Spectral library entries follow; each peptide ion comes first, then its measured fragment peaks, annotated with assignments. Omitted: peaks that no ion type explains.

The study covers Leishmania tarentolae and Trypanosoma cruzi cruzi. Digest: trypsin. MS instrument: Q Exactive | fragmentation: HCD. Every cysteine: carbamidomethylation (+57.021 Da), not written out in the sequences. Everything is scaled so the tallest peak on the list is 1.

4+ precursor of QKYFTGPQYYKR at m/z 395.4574
1. 120.081(1.00) "b2-H2O^2"
2. 136.076(0.56) "imm Y"
3. 175.118(0.40) "y1"
4. 629.342(0.28) "y4"
5. 757.401(0.16) "y5"
6. 466.277(0.15) "y3"
7. 303.214(0.15) "y2"
8. 240.134(0.12) "b2-NH3"
9. 403.198(0.11) "b3-NH3"
10. 283.143(0.09) "internal-GPQ"
11. 740.377(0.07) "y5-NH3"
12. 854.457(0.05) "y6"
13. 550.263(0.05) "b4-NH3"
Match confidence: high, 99%

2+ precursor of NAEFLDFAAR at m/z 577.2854
1. 158.092(1.00) "a2"
2. 186.087(0.94) "b2"
3. 839.441(0.78) "y7"
4. 968.482(0.53) "y8"
5. 692.373(0.51) "y6"
6. 315.130(0.49) "b3"
7. 579.289(0.49) "y5"
8. 464.262(0.46) "y4"
9. 102.055(0.41) "imm E"
10. 84.045(0.39) "imm E-H2O"
11. 120.081(0.32) "imm F"
12. 88.040(0.31) "imm D"
13. 86.097(0.25) "imm L/I"
14. 175.119(0.18) "y1"
15. 169.061(0.17) "b2-NH3"
16. 298.103(0.13) "b3-NH3"
17. 87.056(0.13) "a1"
18. 317.191(0.10) "y3"
19. 950.472(0.08) "y8-H2O"
20. 246.156(0.08) "y2"
21. 201.087(0.08) "internal-AE"
22. 173.092(0.07) "internal-AE-CO"
23. 297.119(0.06) "b3-H2O"
24. 249.123(0.06) "internal-EF-CO"
25. 277.120(0.04) "internal-EF"
26. 1039.518(0.04) "y9"
27. 376.187(0.03) "internal-FLD"
28. 348.154(0.03) "internal-AEF"
29. 447.231(0.03) "y4-NH3"
30. 300.167(0.03) "y3-NH3"
Match confidence: high, 99%